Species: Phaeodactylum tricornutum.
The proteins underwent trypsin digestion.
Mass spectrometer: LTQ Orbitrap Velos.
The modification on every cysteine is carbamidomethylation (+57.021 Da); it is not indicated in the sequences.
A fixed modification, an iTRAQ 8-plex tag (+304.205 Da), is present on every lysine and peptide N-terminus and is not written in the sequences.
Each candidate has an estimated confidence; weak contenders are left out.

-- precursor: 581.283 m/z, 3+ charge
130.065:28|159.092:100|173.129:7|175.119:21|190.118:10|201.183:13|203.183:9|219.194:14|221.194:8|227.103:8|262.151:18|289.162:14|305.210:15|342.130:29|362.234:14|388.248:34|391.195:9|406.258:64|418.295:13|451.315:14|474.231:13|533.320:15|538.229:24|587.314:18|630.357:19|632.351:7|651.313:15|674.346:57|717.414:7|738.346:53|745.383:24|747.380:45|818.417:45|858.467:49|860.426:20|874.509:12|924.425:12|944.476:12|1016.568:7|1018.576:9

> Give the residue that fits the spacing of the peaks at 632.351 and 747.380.
It works out to 115.029, which fits aspartate (D) (residue mass 115.027).

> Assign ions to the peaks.
- y1+ +R, 175.12
- y2+ +S, 262.15
- y3+ +E, 391.20
- y4+ +M(+15.99), 538.23
- y5+ +I, 651.31
- y6+ +S, 738.35
- y7+ +W, 924.43
- b1+ +T, 406.26
- b3+ +PE, 632.35
- b4+ +D, 747.38
- b5+ +A, 818.42
- y4-CH4SO+, 474.23
- y5-CH4SO+, 587.31
- y6-CH4SO+, 674.35
- y7-CH4SO+, 860.43
- internal PE, 227.10
- internal PED, 342.13
- immonium W, 159.09
- tag ion, 305.21

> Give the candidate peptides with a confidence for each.
TPEDAWSIM(+15.99)ESR
ID confidence: 99%
Also possible: nothing close

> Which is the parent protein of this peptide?
Translocator of the inner chloroplast envelope membrane 110k (Tic110, B7GEF3), residues 468 to 479.

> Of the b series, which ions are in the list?
b1, b3, b4 and b5.

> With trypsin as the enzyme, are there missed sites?
Missed cleavages: none.